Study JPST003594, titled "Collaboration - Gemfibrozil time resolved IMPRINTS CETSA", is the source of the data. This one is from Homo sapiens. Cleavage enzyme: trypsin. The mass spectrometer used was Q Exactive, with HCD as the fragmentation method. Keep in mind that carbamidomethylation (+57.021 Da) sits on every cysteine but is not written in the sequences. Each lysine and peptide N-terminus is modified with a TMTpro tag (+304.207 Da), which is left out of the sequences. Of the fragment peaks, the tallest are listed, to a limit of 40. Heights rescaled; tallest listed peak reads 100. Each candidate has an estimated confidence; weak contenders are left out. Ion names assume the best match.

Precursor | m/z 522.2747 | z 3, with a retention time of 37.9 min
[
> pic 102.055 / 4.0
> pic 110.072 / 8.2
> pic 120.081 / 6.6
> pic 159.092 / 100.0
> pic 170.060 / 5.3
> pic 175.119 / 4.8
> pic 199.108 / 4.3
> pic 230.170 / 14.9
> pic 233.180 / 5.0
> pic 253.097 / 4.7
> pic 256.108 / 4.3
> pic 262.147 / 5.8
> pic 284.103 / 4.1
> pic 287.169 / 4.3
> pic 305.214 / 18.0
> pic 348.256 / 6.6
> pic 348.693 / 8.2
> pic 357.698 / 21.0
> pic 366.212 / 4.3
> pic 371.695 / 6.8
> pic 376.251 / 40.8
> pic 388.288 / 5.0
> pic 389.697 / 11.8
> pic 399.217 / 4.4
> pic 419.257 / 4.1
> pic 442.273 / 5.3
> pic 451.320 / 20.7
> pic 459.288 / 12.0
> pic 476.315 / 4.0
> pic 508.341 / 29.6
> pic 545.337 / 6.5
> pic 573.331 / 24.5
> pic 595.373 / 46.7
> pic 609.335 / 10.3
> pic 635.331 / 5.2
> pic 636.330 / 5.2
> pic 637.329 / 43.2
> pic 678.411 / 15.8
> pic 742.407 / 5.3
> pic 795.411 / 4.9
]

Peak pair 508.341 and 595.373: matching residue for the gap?
Spacing 87.032 -> serine (S), residue mass 87.032.

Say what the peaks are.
{"y1": 451.320, "y2": 508.341, "y3": 595.373, "y4": 742.407, "b1": 376.251, "b3": 637.329, "y4-CH4SO": 678.411, "b2-CH4SO": 459.288, "b3-CH4SO": 573.331, "a1": 348.256, "a3": 609.335, "immonium W": 159.092, "tag ion": 305.214}

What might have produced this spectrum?
#1 AM[Oxidation]NWM[Oxidation]SGK [99%]

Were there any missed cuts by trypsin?
None.

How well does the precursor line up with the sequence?
The error is -0.8 ppm, given a calculated m/z of 522.2751.

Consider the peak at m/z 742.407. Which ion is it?
m/z 742.407, ion y4, the last 4 residues (MSGK), charge 1+.